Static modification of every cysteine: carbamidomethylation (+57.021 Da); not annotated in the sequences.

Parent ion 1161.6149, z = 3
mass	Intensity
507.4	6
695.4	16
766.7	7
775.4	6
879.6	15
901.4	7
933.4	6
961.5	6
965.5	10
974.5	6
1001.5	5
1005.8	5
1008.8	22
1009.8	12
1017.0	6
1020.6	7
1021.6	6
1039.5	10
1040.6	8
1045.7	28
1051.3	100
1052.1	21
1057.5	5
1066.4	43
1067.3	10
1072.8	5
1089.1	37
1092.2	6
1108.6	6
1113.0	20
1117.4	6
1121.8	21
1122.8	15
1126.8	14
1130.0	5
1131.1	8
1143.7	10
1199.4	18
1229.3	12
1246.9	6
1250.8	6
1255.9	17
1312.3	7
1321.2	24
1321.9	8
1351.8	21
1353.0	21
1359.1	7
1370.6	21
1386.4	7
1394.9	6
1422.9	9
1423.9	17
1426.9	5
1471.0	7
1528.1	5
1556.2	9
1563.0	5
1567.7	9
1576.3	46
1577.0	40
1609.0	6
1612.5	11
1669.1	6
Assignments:
  695.4 y6
  766.7 y7
  879.6 y8
  961.5 y19^2
  1008.8 y9
  1009.8 y9 M+1
  1051.3 y30^3
  1066.4 b21^2 or y21^2
  1089.1 y31^3
  1113.0 y32^3 or b32^3
  1117.4 b22^2
  1121.8 y10
  1122.8 y10 M+1
  1131.1 y22^2
  1199.4 y23^2
  1229.3 b24-18^2
  1246.9 y24-18^2
  1250.8 y11
  1255.9 y24^2
  1312.3 y25-18^2
  1321.2 y25^2
  1351.8 b12 or y12
  1370.6 y26^2
  1394.9 b27^2
  1422.9 y13
  1471.0 y28^2
  1528.1 y29^2
  1556.2 b30^2
  1576.3 y30^2
  1609.0 y15
  1612.5 b31^2
  1669.1 b32^2
First choice: FALPNAEVMIHQPLGGAQGQ[+0.9840]ATEIEIAANHILK
Reliability: 0.60
Other contenders: FALPNAEVMIHQPLGGAQ[+0.9840]GQATEIEIAANHILK [0.10]; FALPNAEVMIHQ[+0.9840]PLGGAQGQATEIEIAANHILK [0.05]

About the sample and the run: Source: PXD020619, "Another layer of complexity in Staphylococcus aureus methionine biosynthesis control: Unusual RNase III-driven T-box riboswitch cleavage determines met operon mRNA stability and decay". The sample under study is from Staphylococcus aureus subsp. aureus str. Newman. Digestion was done with trypsin. Fragment ions were generated by CID. Fragment tolerance: 0.5 m/z.